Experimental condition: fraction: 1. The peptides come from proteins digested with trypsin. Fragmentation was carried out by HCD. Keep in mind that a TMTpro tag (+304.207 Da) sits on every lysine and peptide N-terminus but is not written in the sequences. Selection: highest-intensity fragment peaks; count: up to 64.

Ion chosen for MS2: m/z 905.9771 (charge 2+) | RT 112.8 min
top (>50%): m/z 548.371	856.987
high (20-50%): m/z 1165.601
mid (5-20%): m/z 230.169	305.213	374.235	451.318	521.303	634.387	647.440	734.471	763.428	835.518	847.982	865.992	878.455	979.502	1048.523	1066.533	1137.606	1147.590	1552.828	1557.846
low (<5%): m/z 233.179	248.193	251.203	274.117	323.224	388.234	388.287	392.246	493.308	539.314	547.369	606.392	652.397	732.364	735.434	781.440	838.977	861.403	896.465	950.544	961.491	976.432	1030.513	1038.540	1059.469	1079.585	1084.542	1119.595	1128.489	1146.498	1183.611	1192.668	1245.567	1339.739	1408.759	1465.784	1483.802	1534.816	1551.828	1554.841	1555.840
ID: S(ph)FLEDTSVPK (firm)
Mods: phosphorylation on S1 | Chemical formula: C66[13C]14H130N13[15N]4O27P | Calculated mass: 1809.9411 Da | Precursor mass error: -0.8 ppm | Matched intensity: 66% | Cleavages seen: 9 of 9 | Residues the ladder does not order: none
Fragment matches: 305.213: whole tag, 451.318: y1, 521.303: b2-H3PO4, 548.371: y2, 634.387: b3-H3PO4, 647.440: y3, 732.364: b3, 734.471: y4, 763.428: b4-H3PO4, 835.518: y5, 856.987: precursor-H3PO4++, 861.403: b4, 878.455: b5-H3PO4, 950.544: y6, 976.432: b5, 979.502: b6-H3PO4, 1059.469: b6-H2O, 1066.533: b7-H3PO4, 1079.585: y7, 1146.498: b7-H2O, 1165.601: b8-H3PO4, 1192.668: y8, 1245.567: b8-H2O, 1339.739: y9